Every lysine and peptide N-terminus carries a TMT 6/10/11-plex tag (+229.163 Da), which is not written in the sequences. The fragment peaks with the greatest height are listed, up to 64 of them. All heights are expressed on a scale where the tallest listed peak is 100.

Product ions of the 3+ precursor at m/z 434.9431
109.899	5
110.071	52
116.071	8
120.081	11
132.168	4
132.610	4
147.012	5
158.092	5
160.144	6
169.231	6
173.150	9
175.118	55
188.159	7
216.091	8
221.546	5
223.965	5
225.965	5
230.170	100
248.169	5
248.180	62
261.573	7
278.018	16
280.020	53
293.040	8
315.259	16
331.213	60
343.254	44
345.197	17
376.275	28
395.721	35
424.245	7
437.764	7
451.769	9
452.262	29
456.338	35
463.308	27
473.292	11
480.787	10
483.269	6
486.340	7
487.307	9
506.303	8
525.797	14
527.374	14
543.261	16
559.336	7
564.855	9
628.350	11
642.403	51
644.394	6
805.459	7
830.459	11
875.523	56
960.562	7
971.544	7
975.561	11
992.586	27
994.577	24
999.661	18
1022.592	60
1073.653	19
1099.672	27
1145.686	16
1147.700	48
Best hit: LLADKER
Reliability: 95%
Alternatives: none
Theoretical neutral mass: 1301.8073 Da | Precursor mass error: +0.1 ppm | Explained intensity: 35% | Bonds covered: 6 of 6 | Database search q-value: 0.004 | Protein: Prelamin-A/C (LMNA, A0A8C0TCD0) | Protein positions: 337-343
Peak assignments:
230.170	intact tag
331.213	y(3) 2+
175.118	y(1)
642.403	b(4)
343.254	b(1)
456.338	b(2)
999.661	b(5)
315.259	a(1)
527.374	b(3)
830.459	y(5)-NH3
480.787	y(6) 2+
564.855	b(6) 2+
960.562	y(6)
424.245	y(5) 2+
644.394	y(3)-NH3
158.092	y(1)-NH3

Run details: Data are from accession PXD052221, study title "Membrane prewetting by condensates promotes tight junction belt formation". The sample was prepared from Canis lupus familiaris. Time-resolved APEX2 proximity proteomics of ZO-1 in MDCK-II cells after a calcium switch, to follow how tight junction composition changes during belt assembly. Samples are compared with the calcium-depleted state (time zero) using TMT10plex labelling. Conditions of this sample: strain: MDCK-II. Protein digestion was performed with trypsin. Measurements were performed with Orbitrap Fusion Lumos as the instrument.